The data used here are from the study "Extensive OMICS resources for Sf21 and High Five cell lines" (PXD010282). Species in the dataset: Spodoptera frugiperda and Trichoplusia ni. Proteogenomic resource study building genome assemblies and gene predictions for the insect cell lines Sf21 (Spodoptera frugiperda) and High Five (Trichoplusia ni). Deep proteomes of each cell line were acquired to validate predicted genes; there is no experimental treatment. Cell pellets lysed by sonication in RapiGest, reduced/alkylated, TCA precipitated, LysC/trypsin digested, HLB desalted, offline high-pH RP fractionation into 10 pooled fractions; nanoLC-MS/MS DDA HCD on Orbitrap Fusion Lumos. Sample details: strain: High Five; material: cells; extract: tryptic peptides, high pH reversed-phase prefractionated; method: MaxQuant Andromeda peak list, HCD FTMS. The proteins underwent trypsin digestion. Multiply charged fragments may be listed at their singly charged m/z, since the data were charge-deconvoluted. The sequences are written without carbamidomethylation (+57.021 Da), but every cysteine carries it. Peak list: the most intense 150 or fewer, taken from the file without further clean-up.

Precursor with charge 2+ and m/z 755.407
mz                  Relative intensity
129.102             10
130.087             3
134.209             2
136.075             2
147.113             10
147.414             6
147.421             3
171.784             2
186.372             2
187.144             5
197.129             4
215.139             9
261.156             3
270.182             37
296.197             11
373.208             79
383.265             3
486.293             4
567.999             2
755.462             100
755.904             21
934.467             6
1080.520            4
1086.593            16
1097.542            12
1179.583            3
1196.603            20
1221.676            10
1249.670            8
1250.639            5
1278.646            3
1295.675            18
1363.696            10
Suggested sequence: LTVVYRPQEYNK
Estimated probability: 99%
Could also be: n/a
Molecular formula: C69H108N18O20 | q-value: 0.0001 | Precursor neutral mass: 1508.799 Da | Stretches of unproven order: L1-T2, R6-E9
Labelled peaks: y(9) = 1196.603; y(10) = 1295.675; b(9) = 1086.593; y(8) = 1097.542; b(3)-H2O = 296.197; y(1) = 147.113; b(11) = 1363.696; y(1)-H2O = 129.102; b(2) = 215.139; y(7) = 934.467; a(2) = 187.144; y(8)-NH3 = 1080.520; b(2)-H2O = 197.129; y(10)-NH3 = 1278.646; y(9)-NH3 = 1179.583; y(2) = 261.156; y(1)-NH3 = 130.087; imm. Y = 136.075